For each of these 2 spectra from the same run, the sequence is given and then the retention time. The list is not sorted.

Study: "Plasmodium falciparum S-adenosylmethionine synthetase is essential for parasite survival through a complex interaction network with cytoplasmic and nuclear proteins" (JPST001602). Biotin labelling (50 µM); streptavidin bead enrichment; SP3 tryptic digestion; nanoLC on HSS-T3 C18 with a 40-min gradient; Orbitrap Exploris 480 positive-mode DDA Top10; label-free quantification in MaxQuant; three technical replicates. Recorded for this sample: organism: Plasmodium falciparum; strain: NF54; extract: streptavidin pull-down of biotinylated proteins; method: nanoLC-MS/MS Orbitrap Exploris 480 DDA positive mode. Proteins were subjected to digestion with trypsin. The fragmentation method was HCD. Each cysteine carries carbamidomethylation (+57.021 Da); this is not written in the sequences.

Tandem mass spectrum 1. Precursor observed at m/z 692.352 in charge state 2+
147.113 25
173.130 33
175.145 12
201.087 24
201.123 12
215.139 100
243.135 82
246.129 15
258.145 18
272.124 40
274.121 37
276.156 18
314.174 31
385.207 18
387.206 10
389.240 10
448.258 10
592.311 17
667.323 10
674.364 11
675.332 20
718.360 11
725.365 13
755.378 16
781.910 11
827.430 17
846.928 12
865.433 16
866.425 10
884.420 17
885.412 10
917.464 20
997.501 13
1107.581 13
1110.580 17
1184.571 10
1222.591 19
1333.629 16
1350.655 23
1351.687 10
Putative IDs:
1. LCLIEYGPYAGK, 99%
Assignments:
  147.11 y1
  246.13 a2
  258.15 y3-NH3
  274.12 b2
  387.21 b3
  592.31 y6
  755.38 y7
  884.42 y8
  997.50 y9
  1110.58 y10
Probably co-isolated: IEAAELVQDNKFEEALEK, 3+, precursor 692.69. Ions: b2 243.14, y2 276.16, b3 314.17, b4 385.21, y3 389.24, y6 718.36, y7 865.43, y10 1222.59, y11 1350.66
Elution time: 31.7 minutes

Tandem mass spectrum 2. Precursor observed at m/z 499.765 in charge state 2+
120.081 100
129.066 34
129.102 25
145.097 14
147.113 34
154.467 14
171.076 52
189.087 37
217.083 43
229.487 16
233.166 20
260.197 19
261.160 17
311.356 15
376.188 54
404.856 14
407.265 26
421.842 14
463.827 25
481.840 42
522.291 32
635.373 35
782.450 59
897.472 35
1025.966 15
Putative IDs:
1. TDFIDFIK, 99%
Assignments:
  120.08 Imm-F
  129.10 y1-H2O
  147.11 y1
  189.09 a2
  217.08 b2
  233.17 FI-CO internal
  260.20 y2
  261.16 FI internal
  376.19 DFI internal
  407.27 y3
  522.29 y4
  635.37 y5
  782.45 y6
  897.47 y7
Elution time: 36.3 minutes